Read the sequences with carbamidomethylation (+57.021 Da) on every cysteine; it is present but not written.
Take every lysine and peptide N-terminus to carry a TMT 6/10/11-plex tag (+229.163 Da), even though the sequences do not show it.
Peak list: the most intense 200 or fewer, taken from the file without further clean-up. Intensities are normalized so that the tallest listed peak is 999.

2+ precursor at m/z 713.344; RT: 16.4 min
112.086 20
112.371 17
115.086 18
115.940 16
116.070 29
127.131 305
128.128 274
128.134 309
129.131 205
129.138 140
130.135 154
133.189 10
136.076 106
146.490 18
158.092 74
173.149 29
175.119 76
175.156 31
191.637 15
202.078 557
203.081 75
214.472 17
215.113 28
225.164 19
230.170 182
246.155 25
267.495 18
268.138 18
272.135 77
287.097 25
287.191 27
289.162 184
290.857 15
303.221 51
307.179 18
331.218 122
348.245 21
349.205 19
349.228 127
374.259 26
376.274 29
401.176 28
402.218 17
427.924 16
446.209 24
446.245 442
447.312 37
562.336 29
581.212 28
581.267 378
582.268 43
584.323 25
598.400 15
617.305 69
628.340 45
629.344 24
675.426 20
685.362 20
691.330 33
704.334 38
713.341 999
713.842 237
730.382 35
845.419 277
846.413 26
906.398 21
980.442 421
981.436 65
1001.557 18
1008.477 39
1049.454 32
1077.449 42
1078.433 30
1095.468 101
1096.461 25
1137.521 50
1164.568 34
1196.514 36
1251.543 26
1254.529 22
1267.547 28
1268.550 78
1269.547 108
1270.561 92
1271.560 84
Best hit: TN(deam)GNIDYEGGR
Confidence: near certain, 99%
Lower-ranked matches: -
Calculated monoisotopic mass: 1424.6735 Da | Intensity explained: 72% | Precursor neutral mass: 1424.673 Da
Peak identities: immonium R-NH3 at 112.086, reporter ion at 127.131, reporter ion at 128.128, reporter ion at 128.134, reporter ion at 129.131, reporter ion at 129.138, reporter ion at 130.135, immonium Y at 136.076, y(1)-NH3 at 158.092, y(1) at 175.119, y(2)-NH3 at 215.113, cleaved tag at 230.170, y(3)-NH3 at 272.135, internal-N(deam)GN at 287.097, y(3) at 289.162, a(1) at 303.221, b(1) at 331.218, y(4)-NH3 at 401.176, b(2) at 446.245, y(5) at 581.267, y(5) isotope at 582.268, b(4) at 617.305, precursor-H2O(2+) at 704.334, precursor(2+) at 713.341, precursor(2+) isotope at 713.842, b(6) at 845.419, y(8)-NH3 at 906.398, y(9) at 980.442, b(7) at 1008.477, y(10)-H2O at 1077.449, y(10)-NH3 at 1078.433, y(10) at 1095.468, y(10) isotope at 1096.461, b(8) at 1137.521

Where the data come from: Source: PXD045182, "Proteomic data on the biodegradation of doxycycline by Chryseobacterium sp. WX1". This sample is of Chryseobacterium sp. P567 origin. Sample details: strain: WX1; material: cells; time: 24 h; medium: doxycycline degradation medium. Proteins were proteolysed with trypsin. Instrument = Orbitrap Exploris 480; fragmentation = HCD.